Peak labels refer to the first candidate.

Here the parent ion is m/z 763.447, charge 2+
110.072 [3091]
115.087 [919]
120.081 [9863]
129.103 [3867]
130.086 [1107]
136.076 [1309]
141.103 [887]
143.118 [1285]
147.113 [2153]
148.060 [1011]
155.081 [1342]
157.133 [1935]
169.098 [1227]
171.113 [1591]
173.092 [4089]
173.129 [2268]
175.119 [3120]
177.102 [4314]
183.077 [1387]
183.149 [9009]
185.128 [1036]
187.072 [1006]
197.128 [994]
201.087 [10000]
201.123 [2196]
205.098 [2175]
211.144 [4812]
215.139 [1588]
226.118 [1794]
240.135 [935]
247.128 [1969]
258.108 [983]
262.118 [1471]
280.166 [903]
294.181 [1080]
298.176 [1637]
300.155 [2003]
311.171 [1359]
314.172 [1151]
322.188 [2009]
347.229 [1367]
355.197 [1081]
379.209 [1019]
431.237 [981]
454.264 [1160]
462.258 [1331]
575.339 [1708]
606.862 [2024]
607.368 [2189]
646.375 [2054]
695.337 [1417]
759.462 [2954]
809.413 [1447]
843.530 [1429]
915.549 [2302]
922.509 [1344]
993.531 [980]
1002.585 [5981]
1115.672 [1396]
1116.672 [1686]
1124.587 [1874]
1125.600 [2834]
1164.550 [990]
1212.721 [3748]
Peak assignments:
- 201.087: b2
- 1002.585: y10
- 173.092: a2
- 129.103: y1-H2O
- 1212.721: y12
- 759.462: y7
- 915.549: y9
- 607.368: y12²⁺ M+1
- 147.113: y1
- 646.375: y6
- 606.862: y12²⁺
- 300.155: ALD internal
- 575.339: y5
- 1116.672: y11 M+1
- 298.176: PLS internal
- 1115.672: y11
- 183.077: b2-H2O
- 347.229: y3
- 462.258: y4
- 454.264: PLSGV internal
- 314.172: b3
- 130.086: y1-NH3
- 355.197: PLSG internal
- 280.166: PLS-H2O internal
Potential peptides: {"AELPLSGVLALDTVK": 0.99}
Modified residues: none | Elemental formula: C69H120N16O22 | Monoisotopic mass: 1524.8763 Da | Cleavages seen: 11 of 14 | Precursor neutral mass: 1524.879 Da | Order not fixed by the main ion series: A1-E2, G7-V8, T13-V14

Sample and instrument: enzyme=trypsin. Data were collected on Q Exactive.